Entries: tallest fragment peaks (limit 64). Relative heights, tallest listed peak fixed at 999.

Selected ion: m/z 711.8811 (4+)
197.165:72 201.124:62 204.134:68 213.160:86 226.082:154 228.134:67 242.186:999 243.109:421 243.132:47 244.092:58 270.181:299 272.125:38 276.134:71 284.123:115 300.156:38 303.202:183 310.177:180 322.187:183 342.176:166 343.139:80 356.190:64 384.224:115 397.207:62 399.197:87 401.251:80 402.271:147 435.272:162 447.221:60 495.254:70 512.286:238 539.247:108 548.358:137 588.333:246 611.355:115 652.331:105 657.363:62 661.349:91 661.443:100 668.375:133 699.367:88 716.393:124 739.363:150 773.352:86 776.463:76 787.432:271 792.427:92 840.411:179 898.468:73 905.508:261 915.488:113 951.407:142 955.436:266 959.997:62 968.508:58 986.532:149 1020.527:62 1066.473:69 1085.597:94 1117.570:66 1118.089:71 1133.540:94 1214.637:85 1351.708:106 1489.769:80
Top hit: [Carbamidomethyl]-VLNQVGLETFVVHHEVAQAQGEVGVK (0.70)
Fragment assignments:
303.202 y3 +GVK
402.271 y4 +V
588.333 y6 +GE
716.393 y7 +Q
787.432 y8 +A
915.488 y9 +Q
986.532 y10 +A
1085.597 y11 +V
1214.637 y12 +E
1351.708 y13 +H
1117.570 y21²⁺
270.181 b2 +[Carbamidomethyl]-VL
384.224 b3 +N
512.286 b4 +Q
611.355 b5 +V
668.375 b6 +G
699.367 y7-NH3
898.468 y9-NH3
968.508 y10-H2O
495.254 b4-NH3
1020.527 b18-H2O²⁺
242.186 a2
228.134 int. LN
243.109 int. NQ
243.132 int. LE
300.156 int. GLE
342.176 int. NQV
356.190 int. LNQ
399.197 int. NQVG

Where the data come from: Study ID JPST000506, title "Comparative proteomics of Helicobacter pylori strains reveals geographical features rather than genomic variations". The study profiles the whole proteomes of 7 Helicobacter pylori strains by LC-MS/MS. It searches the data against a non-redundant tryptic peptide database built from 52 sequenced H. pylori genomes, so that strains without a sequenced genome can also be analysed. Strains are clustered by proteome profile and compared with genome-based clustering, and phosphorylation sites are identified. Recorded for this sample: organism: Helicobacter pylori. The proteins were cleaved with trypsin.